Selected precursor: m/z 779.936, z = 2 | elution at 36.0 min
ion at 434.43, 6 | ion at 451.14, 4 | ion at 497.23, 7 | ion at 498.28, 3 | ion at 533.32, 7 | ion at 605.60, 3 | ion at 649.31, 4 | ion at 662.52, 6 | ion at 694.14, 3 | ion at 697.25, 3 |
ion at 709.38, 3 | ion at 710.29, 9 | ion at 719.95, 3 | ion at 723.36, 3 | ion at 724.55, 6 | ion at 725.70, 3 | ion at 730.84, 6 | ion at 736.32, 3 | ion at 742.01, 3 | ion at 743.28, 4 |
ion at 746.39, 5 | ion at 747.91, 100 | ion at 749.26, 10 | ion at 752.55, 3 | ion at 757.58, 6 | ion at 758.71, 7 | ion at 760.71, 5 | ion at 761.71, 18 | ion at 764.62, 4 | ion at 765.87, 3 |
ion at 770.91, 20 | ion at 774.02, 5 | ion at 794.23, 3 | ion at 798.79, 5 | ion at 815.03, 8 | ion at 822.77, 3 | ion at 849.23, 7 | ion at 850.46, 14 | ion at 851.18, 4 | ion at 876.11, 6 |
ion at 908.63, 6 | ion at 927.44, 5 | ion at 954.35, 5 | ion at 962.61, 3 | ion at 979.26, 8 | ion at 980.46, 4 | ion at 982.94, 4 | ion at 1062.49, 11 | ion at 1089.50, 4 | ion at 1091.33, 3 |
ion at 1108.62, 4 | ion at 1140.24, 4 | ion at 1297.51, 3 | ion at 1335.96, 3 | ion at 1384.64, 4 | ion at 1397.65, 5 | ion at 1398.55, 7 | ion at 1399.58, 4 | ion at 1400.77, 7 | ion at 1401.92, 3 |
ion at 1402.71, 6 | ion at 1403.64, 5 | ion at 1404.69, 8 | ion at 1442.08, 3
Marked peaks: 533.32 (b2 +[+304.2071]-EV), 761.71 (b4 +VE), 908.63 (b5 +M[+15.9949]), 770.91 (precursor-H2O²⁺)
Top hit: [+304.2071]-EVVEM[+15.9949]AEK[+304.2071] (very likely)
Theoretical neutral mass: 1557.8569 Da; Share of listed intensity explained: 11%; Backbone bonds with an ion: 3 of 7; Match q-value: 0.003; From protein: Phytanoyl-CoA dioxygenase, peroxisomal (Phyh, O35386); Protein positions: 303-310; Organism: Mus musculus; Observed mass: 1557.857 Da

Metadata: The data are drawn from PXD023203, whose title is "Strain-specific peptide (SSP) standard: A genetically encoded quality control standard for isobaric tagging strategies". Sample: Mus musculus. Mouse liver proteins digested with trypsin, peptides labelled with TMTpro 16-plex, pooled 1:1 across channels, C18 SPE; Orbitrap Eclipse LC-MS with hrMS2, SPS-MS3 or RTS-MS3 acquisition, with or without FAIMS. Recorded for this sample: material: liver; mixed channels: liver from 8 mouse strains (129S1/SvImJ, A/J, C57BL/6J, CAST/EiJ, NOD/ShiLtJ, NZO/HlLtJ, PWK/PhJ, WSB/EiJ). The protease used was trypsin. The peptide ions were fragmented by CID; the mass spectrometer was Orbitrap Eclipse. Fragment m/z values are accurate only to about 0.5.